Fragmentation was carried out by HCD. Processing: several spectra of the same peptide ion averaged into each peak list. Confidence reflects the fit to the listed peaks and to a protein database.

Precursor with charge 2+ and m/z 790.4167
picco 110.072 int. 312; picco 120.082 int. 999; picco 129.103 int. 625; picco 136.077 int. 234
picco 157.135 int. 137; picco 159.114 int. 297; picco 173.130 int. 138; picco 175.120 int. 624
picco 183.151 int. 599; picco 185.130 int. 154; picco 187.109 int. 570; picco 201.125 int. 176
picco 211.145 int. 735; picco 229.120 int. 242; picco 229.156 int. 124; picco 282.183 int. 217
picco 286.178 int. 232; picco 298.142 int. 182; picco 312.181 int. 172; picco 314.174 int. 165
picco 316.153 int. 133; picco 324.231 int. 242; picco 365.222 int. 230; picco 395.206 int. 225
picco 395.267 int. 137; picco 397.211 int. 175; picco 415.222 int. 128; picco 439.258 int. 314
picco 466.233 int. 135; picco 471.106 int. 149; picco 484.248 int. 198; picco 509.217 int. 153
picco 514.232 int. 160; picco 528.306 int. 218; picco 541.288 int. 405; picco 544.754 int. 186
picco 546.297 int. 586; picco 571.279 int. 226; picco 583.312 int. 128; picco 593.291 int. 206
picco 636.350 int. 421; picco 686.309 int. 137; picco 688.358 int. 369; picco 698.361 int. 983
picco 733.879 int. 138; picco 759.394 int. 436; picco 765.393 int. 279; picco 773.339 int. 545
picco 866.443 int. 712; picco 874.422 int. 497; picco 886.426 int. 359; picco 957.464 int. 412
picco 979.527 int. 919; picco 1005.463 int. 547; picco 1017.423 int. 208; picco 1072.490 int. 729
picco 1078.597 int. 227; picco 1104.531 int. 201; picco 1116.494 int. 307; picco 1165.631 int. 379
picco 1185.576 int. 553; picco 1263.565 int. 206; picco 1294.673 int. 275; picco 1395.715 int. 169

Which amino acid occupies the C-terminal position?
It is arginine (R).

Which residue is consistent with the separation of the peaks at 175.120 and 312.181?
The gap equals 137.061 and corresponds to histidine (H), which has a residue mass of 137.059.

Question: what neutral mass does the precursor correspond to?
Multiplying (m/z − 1.00728) by 2 gives a neutral mass of 1578.819 Da.

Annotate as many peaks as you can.
110.07,imm(H)
157.14,a2
175.12,y1
185.13,b2
282.18,b3
298.14,internal LSD-H2O
312.18,y2
316.15,internal LSD
324.23,internal PLL
395.27,b4
439.26,internal PLLD
571.28,y4
593.29,y10++
686.31,y5
698.36,y12++
733.88,y13++
773.34,y6
886.43,y7
957.46,y8
1072.49,y9
1185.58,y10
1395.72,y12

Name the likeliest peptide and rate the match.
#1 IAPLLDALSDQMHR (very strong)

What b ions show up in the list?
b2, b3 and b4.

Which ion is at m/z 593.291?
The peak at m/z 593.291 comes from y10++, that is, the last 10 residues (LDALSDQMHR), charge 2+.

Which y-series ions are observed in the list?
y1, y2, y4, y5, y6, y7, y8, y9, y10, y12 and y13.